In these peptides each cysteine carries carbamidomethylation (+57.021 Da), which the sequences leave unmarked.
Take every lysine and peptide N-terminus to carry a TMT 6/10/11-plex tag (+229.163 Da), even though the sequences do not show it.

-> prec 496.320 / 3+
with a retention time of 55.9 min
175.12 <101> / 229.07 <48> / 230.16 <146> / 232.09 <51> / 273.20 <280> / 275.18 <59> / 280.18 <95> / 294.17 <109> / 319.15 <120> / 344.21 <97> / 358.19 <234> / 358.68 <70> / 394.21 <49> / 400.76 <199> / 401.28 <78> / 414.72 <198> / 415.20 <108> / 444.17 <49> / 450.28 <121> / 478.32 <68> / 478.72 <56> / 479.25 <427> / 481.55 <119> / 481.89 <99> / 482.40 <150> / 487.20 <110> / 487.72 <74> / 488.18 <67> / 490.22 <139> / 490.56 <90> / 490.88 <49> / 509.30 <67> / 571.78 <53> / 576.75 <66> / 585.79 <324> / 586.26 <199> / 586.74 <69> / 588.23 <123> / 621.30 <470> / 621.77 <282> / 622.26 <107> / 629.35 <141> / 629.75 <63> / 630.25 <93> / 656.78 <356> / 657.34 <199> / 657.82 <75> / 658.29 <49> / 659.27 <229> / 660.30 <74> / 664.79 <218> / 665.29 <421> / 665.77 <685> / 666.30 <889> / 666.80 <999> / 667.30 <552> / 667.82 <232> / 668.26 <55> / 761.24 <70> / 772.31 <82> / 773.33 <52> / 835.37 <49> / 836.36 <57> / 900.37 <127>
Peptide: KVTNQLLGR (90%)
Mods: only the fixed ones
Molecular formula: C60[13C]8H121N17[15N]2O17
Observed mass: 1485.938 Da
Stretches of unproven order: T3-N4
Identified fragments:
mz,ion
175.12,y1
230.16,y4^2
232.09,y2
294.17,y5^2 or b1^2
401.28,y7^2
490.56,precursor-H2O^3
571.78,b6^2
586.26,y5
656.78,b8^2
900.37,y8

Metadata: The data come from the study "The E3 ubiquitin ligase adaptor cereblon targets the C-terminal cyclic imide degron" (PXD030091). The study's record names Homo sapiens and Bos taurus. Experimental condition: strain: MM.1S; material: cells. Protein cleavage by trypsin. Instrument used: Orbitrap Fusion Lumos. Fragmentation used: CID. Low-resolution MS/MS; allow 0.5 m/z on fragment masses.